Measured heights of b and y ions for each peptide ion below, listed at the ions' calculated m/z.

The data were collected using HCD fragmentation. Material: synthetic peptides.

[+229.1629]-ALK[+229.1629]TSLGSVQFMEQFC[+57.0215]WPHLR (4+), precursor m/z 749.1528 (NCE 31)
175.119 = 7 y(1)
261.661 = 2 y(4)^2+
288.203 = 4 y(2)
425.262 = 5 y(3)
434.716 = 2 y(6)^2+
480.318 = 2 b(5)^2+
508.250 = 3 y(7)^2+
522.315 = 39 y(4)
536.860 = 4 b(6)^2+
565.371 = 6 b(7)^2+
608.887 = 34 b(8)^2+
636.801 = 2 y(9)^2+
658.421 = 34 b(9)^2+
702.321 = 2 y(10)^2+
708.394 = 18 y(5)
722.450 = 100 b(10)^2+
795.985 = 63 b(11)^2+
861.505 = 17 b(12)^2+
868.425 = 32 y(6)
902.803 = 3 b(19)^3+
926.026 = 27 b(13)^2+
990.055 = 14 b(14)^2+
1015.493 = 27 y(7)
1063.590 = 4 b(15)^2+
1143.552 = 20 y(8)
1272.594 = 16 y(9)
1403.635 = 7 y(10)
1550.703 = 4 y(11)

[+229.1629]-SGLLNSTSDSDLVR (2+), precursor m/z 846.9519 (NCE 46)
175.119 = 100 y(1)
274.187 = 12 y(2)
317.202 = 31 b(1)
374.224 = 67 b(2)
387.271 = 60 y(3)
487.308 = 61 b(3)
502.298 = 3 y(4)
589.330 = 23 y(5)
600.392 = 24 b(4)
704.357 = 1 y(6)
714.435 = 16 b(5)
791.389 = 1 y(7)
801.467 = 4 b(6)
902.514 = 1 b(7)
979.469 = 1 y(9)
1104.573 = 1 b(9)
1306.632 = 1 b(11)

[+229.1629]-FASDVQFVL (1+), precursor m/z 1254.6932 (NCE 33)
377.239 = 19 b(1)
448.276 = 18 b(2)
535.308 = 9 b(3)
650.335 = 100 b(4)
749.403 = 37 b(5)
877.462 = 60 b(6)
878.462 = 1 y(8)
1024.530 = 37 b(7)
1123.599 = 19 b(8)

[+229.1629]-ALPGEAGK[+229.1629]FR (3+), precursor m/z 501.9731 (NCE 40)
175.119 = 36 y(1)
301.207 = 83 b(1)
322.187 = 5 y(2)
340.226 = 1 y(3)^2+
368.737 = 4 y(4)^2+
404.256 = 50 y(5)^2+
414.291 = 99 b(2)
468.777 = 3 y(6)^2+
497.288 = 6 y(7)^2+
511.344 = 2 b(3)
545.814 = 100 y(8)^2+
568.366 = 34 b(4)
591.866 = 13 b(8)^2+
602.356 = 22 y(9)^2+
665.400 = 9 b(9)^2+
697.408 = 29 b(5)
736.467 = 4 y(4)
768.445 = 4 b(6)
807.504 = 8 y(5)
825.467 = 4 b(7)
993.568 = 12 y(7)
1090.621 = 49 y(8)
1203.705 = 3 y(9)

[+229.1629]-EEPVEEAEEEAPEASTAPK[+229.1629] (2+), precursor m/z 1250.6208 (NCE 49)
359.213 = 100 b(1)
376.276 = 36 y(1)
473.328 = 82 y(2)
488.255 = 88 b(2)
544.366 = 8 y(3)
585.308 = 40 b(3)
645.413 = 2 y(4)
684.377 = 28 b(4)
813.419 = 37 b(5)
942.462 = 27 b(6)
1013.499 = 11 b(7)
1142.542 = 8 b(8)
1271.584 = 4 b(9)

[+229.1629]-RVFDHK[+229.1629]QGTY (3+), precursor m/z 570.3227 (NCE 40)
182.081 = 12 y(1)
193.639 = 6 b(1)^2+
243.174 = 2 b(2)^2+
283.129 = 3 y(2)
316.708 = 6 b(3)^2+
374.221 = 100 b(4)^2+
442.751 = 7 b(5)^2+
481.766 = 2 y(6)^2+
539.280 = 2 y(7)^2+
621.380 = 4 b(6)^2+
632.408 = 5 b(3)
685.409 = 10 b(7)^2+
747.435 = 20 b(4)
764.443 = 11 b(9)^2+
825.467 = 7 y(5)
884.494 = 6 b(5)
962.526 = 11 y(6)

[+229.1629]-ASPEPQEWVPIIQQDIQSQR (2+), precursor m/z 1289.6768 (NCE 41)
175.119 = 28 y(1)
301.207 = 92 b(1)
303.178 = 9 y(2)
388.239 = 100 b(2)
390.210 = 14 y(3)
485.292 = 4 b(3)
518.268 = 13 y(4)
614.335 = 88 b(4)
631.352 = 91 y(5)
746.379 = 12 y(6)
839.446 = 17 b(6)
874.438 = 5 y(7)
968.489 = 42 b(7)
1002.496 = 9 y(8)
1115.580 = 10 y(9)
1154.568 = 16 b(8)
1228.664 = 3 y(10)
1253.636 = 7 b(9)
1325.717 = 47 y(11)
1424.786 = 8 y(12)
1610.865 = 3 y(13)

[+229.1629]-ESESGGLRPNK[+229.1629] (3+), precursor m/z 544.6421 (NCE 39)
294.189 = 22 y(3)^2+
359.213 = 20 b(1)
372.240 = 2 y(4)^2+
376.276 = 19 y(1)
428.782 = 2 y(5)^2+
446.245 = 7 b(2)
457.293 = 2 y(6)^2+
485.803 = 5 y(7)^2+
490.319 = 16 y(2)
523.277 = 38 b(8)^2+
529.319 = 37 y(8)^2+
575.287 = 21 b(3)
587.371 = 100 y(3)
593.841 = 6 y(9)^2+
628.825 = 6 b(10)^2+
637.357 = 36 y(10)^2+
662.319 = 7 b(4)
719.341 = 8 b(5)
776.362 = 39 b(6)
889.446 = 11 b(7)
1045.548 = 1 b(8)
1057.632 = 1 y(8)
1273.706 = 1 y(10)

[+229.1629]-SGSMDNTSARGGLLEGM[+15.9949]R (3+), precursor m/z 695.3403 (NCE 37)
175.119 = 50 y(1)
317.202 = 10 b(1)
379.176 = 10 y(3)
461.256 = 20 b(3)
592.296 = 20 b(4)
618.796 = 20 b(10)^2+
675.817 = 10 b(12)^2+
707.323 = 100 b(5)
732.359 = 30 b(13)^2+
788.901 = 30 b(14)^2+
821.366 = 20 b(6)
853.422 = 70 b(15)^2+
881.933 = 30 b(16)^2+

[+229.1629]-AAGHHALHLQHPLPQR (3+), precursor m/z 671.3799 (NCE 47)
175.119 = 27 y(1)
283.666 = 3 b(4)^2+
301.207 = 23 b(1)
303.178 = 2 y(2)
352.195 = 34 b(5)^2+
372.244 = 26 b(2)
374.217 = 2 y(6)^2+
387.714 = 26 b(6)^2+
400.230 = 23 y(3)
429.266 = 61 b(3)
444.256 = 6 b(7)^2+
512.786 = 2 b(8)^2+
513.314 = 5 y(4)
563.317 = 2 y(9)^2+
566.325 = 100 b(4)
610.367 = 24 y(5)
703.384 = 19 b(5)
747.426 = 6 y(6)
774.421 = 13 b(6)
875.485 = 4 y(7)
887.505 = 5 b(7)
988.569 = 3 y(8)
1125.628 = 2 y(9)

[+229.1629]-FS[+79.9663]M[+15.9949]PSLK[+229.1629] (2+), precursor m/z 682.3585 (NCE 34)
337.226 = 3 y(4)^2+
376.276 = 53 y(1)
377.239 = 52 b(1)
489.360 = 20 y(2)
544.237 = 23 b(2)
576.392 = 8 y(3)
673.445 = 100 y(4)
691.272 = 2 b(3)
820.480 = 14 y(5)